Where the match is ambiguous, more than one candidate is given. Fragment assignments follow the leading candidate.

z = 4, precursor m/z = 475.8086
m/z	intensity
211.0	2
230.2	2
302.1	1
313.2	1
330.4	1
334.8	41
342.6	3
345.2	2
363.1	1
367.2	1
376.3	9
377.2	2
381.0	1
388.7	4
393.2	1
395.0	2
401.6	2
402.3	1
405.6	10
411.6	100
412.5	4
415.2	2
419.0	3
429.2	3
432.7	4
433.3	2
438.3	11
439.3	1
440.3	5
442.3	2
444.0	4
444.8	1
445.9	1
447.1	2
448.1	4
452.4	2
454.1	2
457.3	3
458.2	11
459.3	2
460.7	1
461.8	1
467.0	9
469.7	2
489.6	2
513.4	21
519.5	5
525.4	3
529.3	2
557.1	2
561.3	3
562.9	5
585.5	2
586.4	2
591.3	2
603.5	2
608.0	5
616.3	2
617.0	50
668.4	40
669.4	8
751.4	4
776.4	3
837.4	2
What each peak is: y3 at 345.2 | y4 at 458.2 | y6 at 668.4 | y6^2+ at 334.8 | y7^2+ at 513.4 | y8^2+ at 562.9 | b2 at 442.3 | b4 at 586.4 | b5 at 776.4 | b6^2+ at 438.3 | b7^2+ at 617.0 | y4-H2O at 440.3 | y4 isotope at 459.3 | y6 isotope at 669.4
Match: (tmt)-LVSGW(kyn)VK(tmt)PIIIGR, probability 90%
Molecular formula: C84[13C]8H156N20[15N]2O20
Mass error: -1.2 ppm
Matched intensity: 46%
Stretches of unproven order: L1-V2, S3-G4, P8-I9, I11-R13

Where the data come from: Taxon: Homo sapiens. The sample: fraction: 18. Cleaved with trypsin. Instrument: Orbitrap Fusion Lumos (fragmentation by CID). Expect fragment mass errors of up to 0.5 m/z.